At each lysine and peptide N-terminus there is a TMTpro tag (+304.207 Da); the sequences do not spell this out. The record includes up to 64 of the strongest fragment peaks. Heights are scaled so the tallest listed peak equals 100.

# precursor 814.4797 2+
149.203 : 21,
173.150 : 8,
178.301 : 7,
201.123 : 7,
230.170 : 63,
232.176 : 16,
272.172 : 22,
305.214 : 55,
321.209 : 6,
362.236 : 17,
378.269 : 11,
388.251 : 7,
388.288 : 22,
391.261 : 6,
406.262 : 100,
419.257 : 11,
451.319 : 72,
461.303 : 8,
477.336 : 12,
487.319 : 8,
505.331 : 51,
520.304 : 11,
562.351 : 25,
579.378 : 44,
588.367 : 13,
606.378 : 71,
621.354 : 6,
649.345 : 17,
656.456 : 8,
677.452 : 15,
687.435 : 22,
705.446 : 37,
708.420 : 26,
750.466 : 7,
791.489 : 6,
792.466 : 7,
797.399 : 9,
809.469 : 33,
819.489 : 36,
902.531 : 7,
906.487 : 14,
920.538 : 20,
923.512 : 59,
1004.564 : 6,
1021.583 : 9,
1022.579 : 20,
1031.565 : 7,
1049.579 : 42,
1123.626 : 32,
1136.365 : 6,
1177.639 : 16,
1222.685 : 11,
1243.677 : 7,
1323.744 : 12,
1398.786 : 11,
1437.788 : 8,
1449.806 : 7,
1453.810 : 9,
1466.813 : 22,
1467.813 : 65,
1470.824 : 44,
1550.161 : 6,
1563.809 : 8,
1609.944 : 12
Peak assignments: 451.319 -> y1; 579.378 -> y2; 708.420 -> y3; 809.469 -> y4; 923.512 -> y5; 1022.579 -> y6; 1123.626 -> y7; 1222.685 -> y8; 406.262 -> b1; 505.331 -> b2; 606.378 -> b3; 705.446 -> b4; 819.489 -> b5; 920.538 -> b6; 1049.579 -> b7; 1177.639 -> b8; 562.351 -> y2-NH3; 906.487 -> y5-NH3; 1004.564 -> y6-H2O; 487.319 -> b2-H2O; 588.367 -> b3-H2O; 687.435 -> b4-H2O; 902.531 -> b6-H2O; 1031.565 -> b7-H2O; 378.269 -> a1; 477.336 -> a2; 677.452 -> a4; 791.489 -> a5; 1021.583 -> a7; 201.123 -> internal VT; 305.214 -> tag ion
Proposed sequence: TVTVNTEQK
Match probability: 99%
PTMs: only the fixed ones | Molecular formula: C58[13C]14H124N14[15N]4O23 | Calculated mass: 1626.9438 Da | Precursor error: +0.7 ppm | Share of listed intensity explained: 64% | Bonds covered: 8 of 8 | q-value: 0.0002 | From protein: Myosin light chain kinase, smooth muscle (Mylk, Q6PDN3) | Residues: 1473-1481 | Species: Mus musculus | Neutral mass: 1626.945 Da | Order not shown by the fragments: none

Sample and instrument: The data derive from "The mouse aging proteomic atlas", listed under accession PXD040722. Sampled organism(s): Mus musculus. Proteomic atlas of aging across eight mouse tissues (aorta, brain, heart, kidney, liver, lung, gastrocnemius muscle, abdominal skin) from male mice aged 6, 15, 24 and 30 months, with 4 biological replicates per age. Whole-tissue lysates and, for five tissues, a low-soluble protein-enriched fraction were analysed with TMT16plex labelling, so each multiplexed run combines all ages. Tissue pulverised in liquid nitrogen; whole-tissue lysate in Laemmli buffer or low-soluble fraction after SDS/water washes; S-Trap trypsin digestion, TMT16plex labelling, high-pH RP fractionation; nano-LC C18 on Orbitrap Fusion Lumos, positive DDA. Sample details: strain: C57BL/6J; genotype: wild type; mixed in run: ages 6, 15, 24 and 30 months. The protease here was trypsin. The peptides were measured on Orbitrap Fusion Lumos.